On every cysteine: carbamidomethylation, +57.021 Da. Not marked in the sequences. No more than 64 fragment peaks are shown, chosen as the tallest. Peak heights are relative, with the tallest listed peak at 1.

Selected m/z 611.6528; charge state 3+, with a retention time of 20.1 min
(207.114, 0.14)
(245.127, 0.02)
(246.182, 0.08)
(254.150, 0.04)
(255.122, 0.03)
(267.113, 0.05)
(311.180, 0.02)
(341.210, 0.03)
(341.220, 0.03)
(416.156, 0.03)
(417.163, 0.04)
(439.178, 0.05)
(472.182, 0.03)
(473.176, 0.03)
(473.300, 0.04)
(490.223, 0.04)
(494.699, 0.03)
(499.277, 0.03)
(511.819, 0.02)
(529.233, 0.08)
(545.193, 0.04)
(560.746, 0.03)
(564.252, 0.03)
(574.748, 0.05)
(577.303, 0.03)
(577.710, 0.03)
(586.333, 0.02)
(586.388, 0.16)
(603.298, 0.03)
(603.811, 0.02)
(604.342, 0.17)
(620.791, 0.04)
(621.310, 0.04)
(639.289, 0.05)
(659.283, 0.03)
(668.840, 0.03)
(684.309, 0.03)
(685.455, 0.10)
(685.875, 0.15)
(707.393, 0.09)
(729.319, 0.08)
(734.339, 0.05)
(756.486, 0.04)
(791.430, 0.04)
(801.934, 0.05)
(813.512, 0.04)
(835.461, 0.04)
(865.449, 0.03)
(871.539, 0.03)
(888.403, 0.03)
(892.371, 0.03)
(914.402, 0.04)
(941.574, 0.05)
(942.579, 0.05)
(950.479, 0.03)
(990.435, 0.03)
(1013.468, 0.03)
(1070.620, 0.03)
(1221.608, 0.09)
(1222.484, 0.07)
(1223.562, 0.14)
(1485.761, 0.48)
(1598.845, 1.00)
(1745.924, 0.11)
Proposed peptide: SFLDYHEAGGAVINIVK
Probability: 0.99
Elemental formula: C84H129N21O25
Calculated monoisotopic mass: 1831.9468 Da
Error: -5.6 ppm
Matched intensity: 61%
Bonds covered: 13 of 16
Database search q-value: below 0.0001
Source protein: 2-alkenal reductase (Amuc_0810, B2UQA8)
Order not fixed by the main ion series: A8-G9, N14-I15, V16-K17
Fragment matches: 207.114: a2 | 246.182: y2 | 416.156: internal DYH | 473.300: y4 | 545.193: internal DYHE | 574.748: b11^2+ | 586.388: y5 | 604.342: y12^2+ | 685.455: y6 | 685.875: y13^2+ | 756.486: y7 | 791.430: y15-NH3^2+ | 813.512: y8 | 892.371: b7 | 941.574: y10 | 942.579: y10 iso1 | 1070.620: y11 | 1485.761: y14 | 1598.845: y15 | 1745.924: y16

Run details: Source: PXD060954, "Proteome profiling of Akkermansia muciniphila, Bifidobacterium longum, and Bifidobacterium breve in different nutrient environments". Sample: Akkermansia muciniphila ATCC BAA-835. enzyme=trypsin. Instrument for these spectra: timsTOF Pro.